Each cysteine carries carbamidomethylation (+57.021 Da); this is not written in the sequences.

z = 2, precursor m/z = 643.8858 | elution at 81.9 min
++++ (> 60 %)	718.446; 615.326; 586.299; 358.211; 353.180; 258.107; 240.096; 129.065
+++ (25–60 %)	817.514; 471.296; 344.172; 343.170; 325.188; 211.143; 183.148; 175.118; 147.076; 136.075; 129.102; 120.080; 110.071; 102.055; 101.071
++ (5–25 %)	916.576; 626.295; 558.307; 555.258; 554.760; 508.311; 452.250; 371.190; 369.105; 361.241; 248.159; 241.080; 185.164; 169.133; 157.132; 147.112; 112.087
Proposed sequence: EQIVVPLFLTK, 99%
Modifications: none
Formula: C62H103N13O16
Calculated mass: 1285.7646 Da
Error: -5.8 ppm
Intensity explained: 56%
Bonds covered: 8 of 10
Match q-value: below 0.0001
Source protein: Polymerase nucleotidyl transferase domain-containing protein (NITMOv2_2392, A0A0K2GDX5)
Organism: Nitrospira moscoviensis
Peak identities: imm. Q (101.07), a1 (102.06), imm. F (120.08), y1-H2O (129.10), y1 (147.11), int PL-CO (183.15), int PL (211.14), b2-H2O (240.10), b2-NH3 (241.08), y2 (248.16), b2 (258.11), b3-H2O (353.18), int PLF (358.21), y3 (361.24), b3 (371.19), b4-H2O (452.25), int PLFL (471.30), y4 (508.31), y6 (718.45), y7 (817.51), y8 (916.58)

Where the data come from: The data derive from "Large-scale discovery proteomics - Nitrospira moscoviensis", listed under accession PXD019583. Taxon: Nitrospira moscoviensis. Experimental condition: run type: fraction series; strain: M-1; genome: NZ_CP011801.1; material: cells; medium: NOB mineral salts medium with nitrite; setting: membrane bioreactor, steady state; extract: soluble protein fraction, high pH reversed-phase fractionated; fraction: high pH fraction 6. Enzyme used for proteolysis: trypsin. Data acquired on Q Exactive.